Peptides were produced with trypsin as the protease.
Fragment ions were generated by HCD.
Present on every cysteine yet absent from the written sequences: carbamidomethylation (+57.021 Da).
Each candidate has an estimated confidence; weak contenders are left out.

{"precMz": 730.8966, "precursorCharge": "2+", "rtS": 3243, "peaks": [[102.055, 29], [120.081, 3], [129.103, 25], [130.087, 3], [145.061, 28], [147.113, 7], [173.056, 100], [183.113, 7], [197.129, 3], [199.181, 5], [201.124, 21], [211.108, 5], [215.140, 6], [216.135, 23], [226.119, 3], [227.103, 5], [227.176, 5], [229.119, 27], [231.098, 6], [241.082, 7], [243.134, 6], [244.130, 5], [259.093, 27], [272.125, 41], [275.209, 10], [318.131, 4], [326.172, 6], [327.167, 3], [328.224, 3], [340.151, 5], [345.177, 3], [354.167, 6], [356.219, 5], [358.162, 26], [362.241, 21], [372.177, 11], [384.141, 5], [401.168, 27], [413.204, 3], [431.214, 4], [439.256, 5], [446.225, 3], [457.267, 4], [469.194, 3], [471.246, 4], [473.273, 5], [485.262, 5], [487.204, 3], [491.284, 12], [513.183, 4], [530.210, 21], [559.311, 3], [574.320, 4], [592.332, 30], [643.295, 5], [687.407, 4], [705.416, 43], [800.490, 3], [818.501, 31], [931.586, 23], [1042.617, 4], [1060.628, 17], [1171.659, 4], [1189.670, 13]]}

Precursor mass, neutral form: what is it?
Computed: 1459.779 Da. Method: (m/z − 1.00728) × 2.

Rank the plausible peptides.
[Carbamyl]-EVEELILTESKK
Certainty: almost certain

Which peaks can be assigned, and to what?
102.06 = imm(E), 129.10 = y1-H2O, 130.09 = y1-NH3, 145.06 = a1, 147.11 = y1, 173.06 = b1, 197.13 = int. LT-H2O, 199.18 = int. LI-CO, 201.12 = int. VE-CO, 211.11 = int. VE-H2O, 215.14 = int. LT, 216.14 = int. SK, 227.18 = int. LI, 229.12 = int. VE, 231.10 = int. TE, 241.08 = int. EE-H2O, 243.13 = int. EL, 244.13 = a2, 259.09 = int. EE, 272.13 = b2, 275.21 = y2, 318.13 = int. TES, 327.17 = int. ESK-H2O, 328.22 = int. ILT, 340.15 = int. VEE-H2O, 345.18 = int. ESK, 354.17 = int. EEL-H2O, 356.22 = int. ELI, 358.16 = int. VEE, 362.24 = y3, 372.18 = int. EEL, 401.17 = b3, 431.21 = int. LTES, 446.23 = int. TESK, 457.27 = int. ILTE, 471.25 = int. VEEL, 473.27 = y4-H2O, 485.26 = int. EELI, 491.28 = y4, 530.21 = b4, 574.32 = y5-H2O, 592.33 = y5, 643.30 = b5, 687.41 = y6-H2O, 705.42 = y6, 800.49 = y7-H2O, 818.50 = y7, 931.59 = y8, 1042.62 = y9-H2O, 1060.63 = y9, 1171.66 = y10-H2O, 1189.67 = y10